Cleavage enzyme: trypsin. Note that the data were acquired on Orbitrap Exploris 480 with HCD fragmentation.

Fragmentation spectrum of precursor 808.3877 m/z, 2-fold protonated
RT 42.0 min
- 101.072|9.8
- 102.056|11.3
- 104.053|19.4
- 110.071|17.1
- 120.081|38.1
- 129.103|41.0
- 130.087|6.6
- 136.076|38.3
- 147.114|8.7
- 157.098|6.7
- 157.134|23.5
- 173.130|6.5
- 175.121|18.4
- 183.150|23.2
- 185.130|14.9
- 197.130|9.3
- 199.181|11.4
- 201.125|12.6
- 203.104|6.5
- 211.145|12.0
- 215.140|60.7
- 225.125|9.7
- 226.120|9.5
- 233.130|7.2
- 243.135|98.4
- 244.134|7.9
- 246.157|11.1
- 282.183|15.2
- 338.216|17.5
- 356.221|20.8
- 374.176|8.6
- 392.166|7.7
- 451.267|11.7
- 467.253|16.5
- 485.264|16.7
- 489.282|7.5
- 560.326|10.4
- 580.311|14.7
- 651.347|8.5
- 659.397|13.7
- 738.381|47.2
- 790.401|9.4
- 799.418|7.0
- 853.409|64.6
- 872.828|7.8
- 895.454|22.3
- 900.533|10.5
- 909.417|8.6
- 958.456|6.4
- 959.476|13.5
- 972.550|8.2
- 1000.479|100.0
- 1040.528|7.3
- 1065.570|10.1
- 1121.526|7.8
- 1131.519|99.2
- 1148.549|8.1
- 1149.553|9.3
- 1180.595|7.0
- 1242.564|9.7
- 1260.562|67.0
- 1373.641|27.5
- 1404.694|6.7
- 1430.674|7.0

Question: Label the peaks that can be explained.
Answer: 175.121 -> y1 +R, 451.267 -> y3 +LY, 580.311 -> y4 +E, 651.347 -> y5 +A, 738.381 -> y6 +S, 853.409 -> y7 +D, 1000.479 -> y8 +F, 1131.519 -> y9 +M, 1260.562 -> y10 +E, 1373.641 -> y11 +L, 243.135 -> b2 +EL, 356.221 -> b3 +L, 485.264 -> b4 +E, 1242.564 -> y10-H2O, 225.125 -> b2-H2O, 467.253 -> b4-H2O, 102.056 -> a1, 215.140 -> a2, 374.176 -> internal LEM, 104.053 -> Imm-M, 120.081 -> Imm-F, 136.076 -> Imm-Y

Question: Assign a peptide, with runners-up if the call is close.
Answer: ELLEMFDSAELYR 0.90

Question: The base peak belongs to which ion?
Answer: The peak at m/z 1000.479 is y8: the last 8 residues (FDSAELYR), charge 1+.

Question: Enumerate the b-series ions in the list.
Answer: b2, b3 and b4.

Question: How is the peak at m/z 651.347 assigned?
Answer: The ion y5 accounts for m/z 651.347: the last 5 residues (AELYR), charge 1+.

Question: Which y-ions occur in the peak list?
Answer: y1, y3, y4, y5, y6, y7, y8, y9, y10 and y11.